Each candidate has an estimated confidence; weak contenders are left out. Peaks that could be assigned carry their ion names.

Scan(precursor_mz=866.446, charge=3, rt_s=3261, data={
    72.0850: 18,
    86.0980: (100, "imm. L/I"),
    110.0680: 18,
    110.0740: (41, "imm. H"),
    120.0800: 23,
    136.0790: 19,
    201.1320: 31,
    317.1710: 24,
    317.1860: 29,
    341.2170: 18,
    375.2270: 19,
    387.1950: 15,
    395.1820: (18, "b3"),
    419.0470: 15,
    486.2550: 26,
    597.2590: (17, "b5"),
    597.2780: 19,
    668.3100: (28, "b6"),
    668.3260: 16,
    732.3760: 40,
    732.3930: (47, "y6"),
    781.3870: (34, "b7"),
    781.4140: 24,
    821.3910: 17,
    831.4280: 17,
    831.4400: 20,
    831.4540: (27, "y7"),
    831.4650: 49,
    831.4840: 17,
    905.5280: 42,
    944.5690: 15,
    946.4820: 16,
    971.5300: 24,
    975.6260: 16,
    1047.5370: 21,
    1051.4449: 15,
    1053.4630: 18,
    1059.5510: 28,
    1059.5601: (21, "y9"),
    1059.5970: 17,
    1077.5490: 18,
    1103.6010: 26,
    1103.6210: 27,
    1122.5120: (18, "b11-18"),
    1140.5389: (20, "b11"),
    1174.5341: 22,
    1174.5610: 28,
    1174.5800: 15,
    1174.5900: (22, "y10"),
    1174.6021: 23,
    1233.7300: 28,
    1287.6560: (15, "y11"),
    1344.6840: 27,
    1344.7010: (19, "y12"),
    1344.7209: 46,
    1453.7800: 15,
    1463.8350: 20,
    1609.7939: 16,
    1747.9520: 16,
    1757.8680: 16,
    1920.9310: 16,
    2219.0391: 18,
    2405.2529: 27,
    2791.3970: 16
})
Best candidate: AWHMAALSQGSLGLDDLVDELSRL
Conf.: 0.90
Elemental formula: C113H181N31O37S
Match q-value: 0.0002
Measured neutral mass: 2596.316 Da
Stretches of unproven order: A1-H3, M4-A5, S8-S11, D16-L17, D19-L24

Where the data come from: The analysed material came from Streptomyces globisporus. Mycelium sonicated in ammonium bicarbonate, TCA/acetone precipitation, DTT reduction, iodoacetamide alkylation, trypsin/LysC digestion; microflow C18 LC (90 min gradient) on a TripleTOF 5600, positive ESI, data-dependent acquisition. Conditions of this sample: material: mycelium; setting: rhizosphere isolate of wild medicinal plants; medium: ISP-4 broth; time: 3 days growth; extract: intracellular proteins, tryptic digest. Digestion was done with trypsin. The measurements were made on TripleTOF 5600.